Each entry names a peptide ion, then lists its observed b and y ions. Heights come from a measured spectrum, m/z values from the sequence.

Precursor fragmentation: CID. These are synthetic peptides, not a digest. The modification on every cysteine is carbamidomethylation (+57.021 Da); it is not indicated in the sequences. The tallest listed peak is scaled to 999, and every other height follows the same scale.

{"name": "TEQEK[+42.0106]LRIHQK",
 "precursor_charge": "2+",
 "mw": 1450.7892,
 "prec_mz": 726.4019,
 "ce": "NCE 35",
 "peaks": [[231.098,20,"b2"],[275.171,150,"y2"],[341.211,40,"y5^2"],[359.156,90,"b3"],[386.198,10,"b6^2"],[397.753,20,"y6^2"],[412.230,290,"y3"],[482.806,70,"y7^2"],[488.199,80,"b4"],[520.790,70,"b8^2"],[525.314,210,"y4"],[547.327,150,"y8^2"],[589.320,450,"b9^2"],[611.357,959,"y9^2"],[653.349,969,"b10^2"],[658.304,120,"b5"],[675.878,110,"y10^2"],[681.415,529,"y5"],[771.388,80,"b6"],[794.500,300,"y6"],[927.489,470,"b7"],[964.605,250,"y7"],[1040.573,629,"b8"],[1093.648,140,"y8"],[1177.632,999,"b9"],[1221.706,60,"y9"],[1305.691,40,"b10"]]}

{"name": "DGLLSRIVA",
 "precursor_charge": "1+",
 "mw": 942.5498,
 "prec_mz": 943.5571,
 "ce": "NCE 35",
 "peaks": [[642.357,50,"b6"],[755.441,20,"b7"],[828.530,999,"y8"],[854.509,60,"b8"]]}

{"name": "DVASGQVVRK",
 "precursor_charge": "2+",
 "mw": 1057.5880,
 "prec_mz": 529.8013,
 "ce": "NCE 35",
 "peaks": [[215.103,240,"b2"],[286.140,130,"b3"],[303.214,130,"y2"],[343.719,70,"y6^2"],[373.172,50,"b4"],[387.235,320,"y7^2"],[402.282,160,"y3"],[422.754,999,"y8^2"],[472.288,609,"y9^2"],[501.351,150,"y4"],[558.252,30,"b6"],[629.409,90,"y5"],[657.320,50,"b7"],[686.431,320,"y6"],[756.389,60,"b8"],[773.463,360,"y7"],[844.500,360,"y8"],[912.490,80,"b9"]]}

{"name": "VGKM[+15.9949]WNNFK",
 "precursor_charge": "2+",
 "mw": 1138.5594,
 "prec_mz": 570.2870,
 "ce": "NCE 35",
 "peaks": [[285.192,150,"b3"],[294.181,110,"y2"],[366.679,10,"b6^2"],[408.224,120,"y3"],[423.700,20,"b7^2"],[432.228,130,"b4"],[492.242,739,"y7^2"],[497.234,60,"b8^2"],[520.753,999,"y8^2"],[522.267,210,"y4"],[618.307,90,"b5"],[708.346,569,"y5"],[732.350,70,"b6"],[846.393,110,"b7"],[855.382,699,"y6"],[983.477,30,"y7"],[993.461,180,"b8"],[1040.498,40,"y8"]]}